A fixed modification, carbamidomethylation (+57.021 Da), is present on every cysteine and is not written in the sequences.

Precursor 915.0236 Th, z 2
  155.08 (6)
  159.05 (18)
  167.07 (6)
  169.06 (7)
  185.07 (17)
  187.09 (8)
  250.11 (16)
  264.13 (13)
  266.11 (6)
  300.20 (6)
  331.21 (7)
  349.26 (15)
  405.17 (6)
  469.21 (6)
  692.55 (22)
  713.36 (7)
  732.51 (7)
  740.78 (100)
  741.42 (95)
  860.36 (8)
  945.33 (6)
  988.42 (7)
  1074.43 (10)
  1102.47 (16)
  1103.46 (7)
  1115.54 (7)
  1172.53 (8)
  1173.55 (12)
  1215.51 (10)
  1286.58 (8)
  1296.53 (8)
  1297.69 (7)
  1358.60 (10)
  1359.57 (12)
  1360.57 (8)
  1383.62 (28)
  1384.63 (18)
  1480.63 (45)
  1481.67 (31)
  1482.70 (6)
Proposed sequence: LK(+8)VPPAINQFTQALDR(+10), 0.99
Chemical formula: C70[13C]12H135N17[15N]6O23
Calculated mass: 1828.0326 Da
Cleavages seen: 11 of 15
Source protein: Large ribosomal subunit protein eL8 (RPL7A, P62424)
Taxon: Homo sapiens
Neutral mass: 1828.033 Da
Explained peaks:
  155.08 (6) = n/a
  159.05 (18) = n/a
  167.07 (6) = y1-H2O
  169.06 (7) = n/a
  185.07 (17) = y1
  187.09 (8) = n/a
  250.11 (16) = b2
  264.13 (13) = n/a
  266.11 (6) = n/a
  300.20 (6) = y2
  331.21 (7) = b3-H2O
  349.26 (15) = b3
  405.17 (6) = n/a
  469.21 (6) = n/a
  692.55 (22) = y12 2+
  713.36 (7) = y6
  732.51 (7) = n/a
  740.78 (100) = y13 2+
  741.42 (95) = n/a
  860.36 (8) = y7
  945.33 (6) = n/a
  988.42 (7) = y8
  1074.43 (10) = n/a
  1102.47 (16) = y9
  1103.46 (7) = y9 13C
  1115.54 (7) = n/a
  1172.53 (8) = n/a
  1173.55 (12) = n/a
  1215.51 (10) = y10
  1286.58 (8) = y11
  1296.53 (8) = n/a
  1297.69 (7) = n/a
  1358.60 (10) = n/a
  1359.57 (12) = n/a
  1360.57 (8) = n/a
  1383.62 (28) = y12
  1384.63 (18) = y12 13C
  1480.63 (45) = y13
  1481.67 (31) = y13 13C
  1482.70 (6) = n/a

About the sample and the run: Organism(s): Homo sapiens. Note that the instrument was Orbitrap Fusion. Expect fragment mass errors of up to 0.5 m/z.